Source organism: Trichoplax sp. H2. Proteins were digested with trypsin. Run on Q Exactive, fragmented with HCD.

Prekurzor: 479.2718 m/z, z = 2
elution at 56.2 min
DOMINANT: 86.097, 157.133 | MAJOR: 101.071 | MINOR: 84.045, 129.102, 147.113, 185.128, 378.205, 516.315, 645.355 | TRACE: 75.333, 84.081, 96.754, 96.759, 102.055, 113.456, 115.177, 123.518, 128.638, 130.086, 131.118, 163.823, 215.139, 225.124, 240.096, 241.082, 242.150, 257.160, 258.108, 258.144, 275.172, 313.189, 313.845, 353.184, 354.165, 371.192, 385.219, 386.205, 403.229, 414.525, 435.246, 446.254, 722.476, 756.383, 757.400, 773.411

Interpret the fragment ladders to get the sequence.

The precursor at m/z 479.2718 with charge 2+ has a neutral mass of 956.529 Da.

y ladder from the C-terminus, baseline water + proton = 19.018:
y1 147.113: +128.095 = K
y2 275.172: +128.059 = Q
y3 403.229: +128.057 = Q
y4 516.315: +113.086 = L/I
y5 645.355: +129.040 = E
y6 773.411: +128.056 = Q
Remainder from the last y ion to MH+: 184.13 = possibly A + L/I (order not shown)

b ladder (N-terminus first), start = proton (1.007):
b2 185.128: +184.121 = possibly A + L/I (order not shown)
b3 313.189: +128.061 = Q

From these steps alone: [184.121 Da]QELQQK. Leu and Ile weigh the same, so both are written L.

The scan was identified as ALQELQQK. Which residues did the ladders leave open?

Gap 184.121 -> AL (184.121)
The whole peptide comes to 956.529 Da, against 956.529 measured.

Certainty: 0.99
Ion assignments: 84.045 imm E-H2O; 84.081 imm K-NH3; 86.097 imm L/I; 101.071 imm Q; 102.055 imm E; 129.102 y1-H2O; 130.086 y1-NH3; 147.113 y1; 157.133 a2; 185.128 b2; 240.096 int(QE-H2O); 242.150 int(LQ); 257.160 y2-H2O; 258.108 int(QE); 258.144 y2-NH3; 275.172 y2; 313.189 b3; 353.184 int(LQE-H2O); 371.192 int(LQE); 378.205 y6-H2O(2+); 385.219 y3-H2O; 386.205 y3-NH3; 403.229 y3; 435.246 y7-NH3(2+); 516.315 y4; 645.355 y5; 756.383 y6-NH3; 773.411 y6